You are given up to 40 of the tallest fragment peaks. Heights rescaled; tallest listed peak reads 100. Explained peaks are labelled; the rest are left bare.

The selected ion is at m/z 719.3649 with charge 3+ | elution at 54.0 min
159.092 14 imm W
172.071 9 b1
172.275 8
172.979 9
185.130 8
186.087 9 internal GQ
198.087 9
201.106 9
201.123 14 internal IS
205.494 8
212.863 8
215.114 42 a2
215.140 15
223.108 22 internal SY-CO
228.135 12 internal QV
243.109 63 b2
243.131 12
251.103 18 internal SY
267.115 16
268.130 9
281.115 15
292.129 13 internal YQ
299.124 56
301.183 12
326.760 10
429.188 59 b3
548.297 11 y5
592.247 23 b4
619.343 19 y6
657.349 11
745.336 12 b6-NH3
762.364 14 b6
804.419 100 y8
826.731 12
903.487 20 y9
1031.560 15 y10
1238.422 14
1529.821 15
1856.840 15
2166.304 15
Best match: (cam)-NAWYLGISYQVGQASQSVK (very likely)
Molecular formula: C97H146N26O30 | Theoretical neutral mass: 2155.0698 Da | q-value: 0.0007 | Order not fixed by the main ion series: L5-G6, I7-Y9, G12-Q13, S15-K19

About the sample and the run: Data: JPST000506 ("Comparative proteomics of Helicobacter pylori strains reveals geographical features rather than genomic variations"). Sample details: organism: Helicobacter pylori. Protein digestion was performed with trypsin.